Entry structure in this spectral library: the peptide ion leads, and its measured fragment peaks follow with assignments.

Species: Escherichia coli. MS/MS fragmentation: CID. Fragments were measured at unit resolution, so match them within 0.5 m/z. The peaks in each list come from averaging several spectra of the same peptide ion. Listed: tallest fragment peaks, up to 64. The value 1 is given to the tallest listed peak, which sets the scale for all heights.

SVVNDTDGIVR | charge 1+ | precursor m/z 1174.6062
  409.60 0.026
  427.20 0.050
  444.20 1.000 <y4>
  445.40 0.151 <y4 iso1>
  482.50 0.015
  484.30 0.032
  485.10 0.022
  502.40 0.034
  535.30 0.023
  536.80 0.020
  541.50 0.020
  554.20 0.023
  559.20 0.058
  581.10 0.020
  598.50 0.034
  599.30 0.033
  601.10 0.018
  616.30 0.058
  642.50 0.030
  643.40 0.029
  652.60 0.018
  660.30 0.717 <y6>
  661.30 0.124 <y6 iso1>
  670.00 0.013
  678.20 0.024
  680.10 0.022
  695.90 0.036
  697.00 0.025
  716.20 0.018
  731.20 0.028
  735.00 0.021
  738.50 0.013
  752.60 0.019
  753.20 0.036
  757.40 0.014
  758.40 0.043
  769.50 0.021
  770.50 0.058
  775.40 0.031
  784.20 0.027
  814.30 0.016
  848.60 0.014
  855.20 0.018
  856.20 0.017
  865.40 0.030
  867.70 0.042
  872.30 0.041
  883.60 0.057
  884.30 0.053
  901.30 0.032
  988.30 0.020
  1112.50 0.037
  1114.50 0.028
  1130.60 0.120
  1131.40 0.077
  1132.60 0.047
  1138.70 0.047
  1139.60 0.054
  1140.50 0.041
  1144.50 0.076
  1145.80 0.045
  1156.50 0.435 <precursor-H2O>
  1157.40 0.491 <precursor-NH3>
  1158.70 0.177
Confidence: confident, 99%

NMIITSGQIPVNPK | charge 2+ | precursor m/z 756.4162
  244.20 0.044 <y2>
  245.00 0.018
  254.40 0.016
  341.30 0.037
  341.90 0.011
  358.20 0.160 <y3>
  359.30 0.126
  360.20 0.020
  471.70 0.065
  473.00 0.017
  554.20 1.000 <y5>
  555.20 0.189
  556.10 0.050
  573.10 0.040 <b5>
  625.00 0.028
  633.90 0.034 <y12++>
  642.00 0.055 <b6-H2O>
  660.00 0.027 <b6>
  667.30 0.110 <y6>
  668.30 0.053 <y6 iso1>
  680.70 0.019
  699.40 0.030
  700.00 0.020
  703.40 0.013
  704.30 0.030
  717.10 0.022 <b7>
  726.10 0.017
  727.40 0.013
  729.70 0.055
  738.60 0.027
  739.20 0.066
  795.30 0.054 <y7>
  796.30 0.020 <y7 iso1>
  827.20 0.012
  829.10 0.025
  845.20 0.059 <b8>
  845.90 0.065
  852.30 0.116 <y8>
  853.30 0.076 <y8 iso1>
  914.20 0.010
  922.30 0.025 <y9-NH3>
  923.20 0.021
  924.10 0.038
  930.40 0.011
  939.40 0.117 <y9>
  940.40 0.140 <b9-H2O>
  941.50 0.136
  942.20 0.049
  958.20 0.738 <b9>
  959.20 0.227 <b9 iso1>
  960.30 0.090
  1022.90 0.024
  1040.40 0.176 <y10>
  1041.60 0.109 <y10 iso1>
  1136.30 0.018
  1137.30 0.019
  1153.40 0.156 <y11>
  1154.40 0.215 <b11>
  1155.40 0.063 <b11 iso1>
  1156.20 0.025
  1266.70 0.018
  1268.40 0.212 <b12>
  1269.30 0.165 <b12 iso1>
  1270.50 0.032
Confidence: confident, 99%

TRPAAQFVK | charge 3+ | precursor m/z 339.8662
  129.30 0.100
  200.00 0.065
  213.60 0.205 <b4++>
  229.70 0.067
  235.10 0.089
  240.80 0.166
  241.60 0.062
  246.20 0.129 <y2>
  247.20 0.023
  249.10 0.729 <b5++>
  261.50 0.099 <y4++>
  299.00 0.098
  305.00 0.283
  313.10 1.000 <b6++>
  313.90 0.231
  324.90 0.151
  331.40 0.120
  368.00 0.102
  372.40 0.170
  381.50 0.205
  386.70 0.195 <b7++>
  393.30 0.489 <y3>
  394.30 0.153 <y3 iso1>
  395.30 0.122
  426.40 0.112 <b4>
  436.50 0.178 <b8++>
  443.80 0.133
  459.20 0.044 <y8++>
  497.30 0.172 <b5>
  498.50 0.126
  504.40 0.098
  505.30 0.031
  521.30 0.304 <y4>
  575.30 0.084 <y5-NH3>
  592.30 0.076 <y5>
  625.20 0.042
Confidence: confident, 99%

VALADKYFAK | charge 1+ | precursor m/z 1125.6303
  407.00 0.023
  460.80 0.047
  470.00 0.052
  499.10 0.038
  510.10 0.051
  528.10 0.131 <y4>
  529.10 0.103
  538.40 0.034
  549.10 0.020
  577.20 0.052
  597.40 0.030
  598.10 0.098 <b6>
  617.50 0.026
  625.00 0.145
  626.20 0.031
  638.10 0.033
  639.30 0.037
  646.20 0.044
  653.00 0.025
  656.20 0.500 <y5>
  657.10 0.077 <y5 iso1>
  678.00 0.026
  695.70 0.074
  697.30 0.025
  706.20 0.026
  720.40 0.032
  724.10 0.034
  725.00 0.021
  733.30 0.048
  734.50 0.020
  738.10 0.097
  743.30 0.251 <b7-H2O>
  744.20 0.061 <b7-H2O iso1>
  761.20 0.477 <b7>
  762.10 0.128 <b7 iso1>
  771.20 0.071
  795.40 0.059
  809.20 0.300
  810.30 0.098
  816.40 0.035
  827.20 0.023
  842.30 0.082 <y7>
  843.20 0.048 <y7 iso1>
  863.30 0.029
  880.20 0.118
  881.40 0.026
  890.10 0.060
  908.20 0.604 <b8>
  909.30 0.215 <b8 iso1>
  934.10 0.046
  937.50 0.031
  951.10 0.024
  955.40 0.080
  956.40 0.038
  961.30 0.067
  962.10 0.052
  979.30 1.000 <b9>
  980.30 0.347 <b9 iso1>
  997.30 0.205
  998.30 0.067
  1097.60 0.035
  1107.30 0.503 <precursor-H2O>
  1108.40 0.212
  1109.40 0.021
Confidence: confident, 99%

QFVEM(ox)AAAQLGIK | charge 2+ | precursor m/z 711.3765
  276.20 0.013
  317.20 0.036 <y3>
  358.20 0.014 <b3-NH3>
  375.30 0.017
  376.20 0.015
  430.40 0.045 <y4>
  487.30 0.011
  524.50 0.025 <y10++>
  558.40 0.044 <y5>
  572.90 0.011
  574.00 0.016
  616.40 0.027
  617.40 0.011
  625.80 0.296
  629.40 0.098 <y6>
  630.40 0.027 <y6 iso1>
  634.10 0.046 <b5-NH3>
  635.10 0.013 <b5-NH3 iso1>
  670.80 0.060
  674.40 0.012
  679.50 0.015
  683.40 0.015
  693.70 0.044
  694.30 0.049 <a6>
  700.40 0.070 <y7>
  702.50 1.000 <precursor-H2O++>
  703.50 0.011
  771.40 0.061 <y8>
  772.50 0.020 <y8 iso1>
  776.20 0.054 <b7-NH3>
  777.30 0.016 <b7-NH3 iso1>
  792.70 0.020
  793.40 0.025 <b7>
  847.30 0.032 <b8-NH3>
  918.50 0.046 <y9>
  919.50 0.017 <y9 iso1>
  1047.50 0.039 <y10>
  1048.50 0.019 <y10 iso1>
  1088.40 0.039 <b10-NH3>
  1089.40 0.016 <b10-NH3 iso1>
  1105.50 0.012 <b10>
  1145.20 0.023
  1146.40 0.036
  1147.50 0.014
  1258.30 0.031
  1259.30 0.017
  1275.40 0.020
Confidence: confident, 99%